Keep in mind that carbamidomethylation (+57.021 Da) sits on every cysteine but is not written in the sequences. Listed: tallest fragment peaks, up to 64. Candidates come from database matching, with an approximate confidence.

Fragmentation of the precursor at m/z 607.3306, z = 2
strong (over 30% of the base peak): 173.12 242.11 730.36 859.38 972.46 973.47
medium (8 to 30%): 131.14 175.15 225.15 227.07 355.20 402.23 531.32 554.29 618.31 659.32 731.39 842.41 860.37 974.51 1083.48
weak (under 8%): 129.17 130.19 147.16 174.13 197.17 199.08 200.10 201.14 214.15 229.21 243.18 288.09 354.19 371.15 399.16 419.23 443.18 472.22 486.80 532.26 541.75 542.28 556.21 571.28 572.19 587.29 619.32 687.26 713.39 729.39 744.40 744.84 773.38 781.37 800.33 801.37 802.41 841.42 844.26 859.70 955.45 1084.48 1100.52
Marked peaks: 175.15 (y1); 214.15 (a2); 225.15 (b2-NH3); 242.11 (b2); 288.09 (y2); 355.20 (b3); 402.23 (y3); 486.80 (y8++); 531.32 (y4); 532.26 (y4 iso1); 659.32 (y5); 713.39 (y6-NH3); 730.36 (y6); 731.39 (y6 iso1); 841.42 (y7-H2O); 842.41 (y7-NH3); 859.38 (y7); 955.45 (y8-NH3); 972.46 (y8); 973.47 (y8 iso1); 1083.48 (y9-NH3); 1084.48 (y9-NH3 iso1); 1100.52 (y9)
Proposed peptide: IQLEAQENIR
ID confidence: 99%
Alternative assignments: nothing close
Chemical formula: C51H88N16O18
Theoretical neutral mass: 1212.6463 Da
Matched intensity: 58%
Backbone bonds with an ion: 9 of 9
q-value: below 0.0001
From protein: Peptidase C14, caspase catalytic subunit p20 (Tery_1841, Q114H7)
Taxon: Trichodesmium erythraeum
Precursor neutral mass: 1212.647 Da

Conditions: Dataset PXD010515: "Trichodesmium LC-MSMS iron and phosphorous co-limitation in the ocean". Sample organism: Trichodesmium erythraeum IMS101. Experimental condition: strain: IMS101. Peptides were produced with trypsin as the protease. The instrument was Orbitrap Fusion. Fragment m/z values are accurate only to about 0.5.